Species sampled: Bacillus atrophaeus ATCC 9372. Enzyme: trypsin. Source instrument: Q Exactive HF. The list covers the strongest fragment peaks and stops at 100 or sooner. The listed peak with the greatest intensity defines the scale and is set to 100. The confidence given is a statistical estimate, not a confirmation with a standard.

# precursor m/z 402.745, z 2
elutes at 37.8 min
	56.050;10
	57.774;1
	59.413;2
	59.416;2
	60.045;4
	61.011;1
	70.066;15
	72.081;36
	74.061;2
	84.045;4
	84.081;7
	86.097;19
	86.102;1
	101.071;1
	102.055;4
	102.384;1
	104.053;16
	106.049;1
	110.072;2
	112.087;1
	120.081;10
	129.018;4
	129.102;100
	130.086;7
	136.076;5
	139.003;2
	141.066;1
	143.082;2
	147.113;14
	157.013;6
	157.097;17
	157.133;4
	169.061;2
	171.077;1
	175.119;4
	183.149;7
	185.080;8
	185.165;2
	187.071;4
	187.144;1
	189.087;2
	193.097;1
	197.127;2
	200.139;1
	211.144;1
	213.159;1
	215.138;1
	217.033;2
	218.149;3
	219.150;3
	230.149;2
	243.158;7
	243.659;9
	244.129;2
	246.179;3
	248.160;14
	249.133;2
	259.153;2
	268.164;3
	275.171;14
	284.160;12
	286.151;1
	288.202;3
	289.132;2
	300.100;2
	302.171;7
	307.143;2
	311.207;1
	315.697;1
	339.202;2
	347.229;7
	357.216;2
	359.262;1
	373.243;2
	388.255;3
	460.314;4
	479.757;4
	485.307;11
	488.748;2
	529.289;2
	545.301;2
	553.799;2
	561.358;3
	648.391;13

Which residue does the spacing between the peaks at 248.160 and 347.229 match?
The residue mass of valine (V) is 99.068, which matches the gap of 99.069.

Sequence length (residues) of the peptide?
Peptide length = 8 residues.

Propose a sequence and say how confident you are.
GVSTLVTK
Probability: 99%

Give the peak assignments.
  60.045 Imm-S
  72.081 Imm-V
  74.061 Imm-T
  84.081 Imm-K-NH3
  86.097 Imm-L/I
  129.102 a2
  130.086 y1-NH3
  147.113 y1
  157.097 b2
  171.077 int ST-H2O
  185.165 int LV-CO
  187.144 int TL-CO
  189.087 int ST
  197.127 int TL-H2O
  213.159 int LV
  215.138 int TL
  230.149 y2-H2O
  244.129 b3
  248.160 y2
  284.160 int STL-H2O
  302.171 int STL
  315.697 y6-H2O^2+
  347.229 y3
  460.314 y4
  561.358 y5
  648.391 y6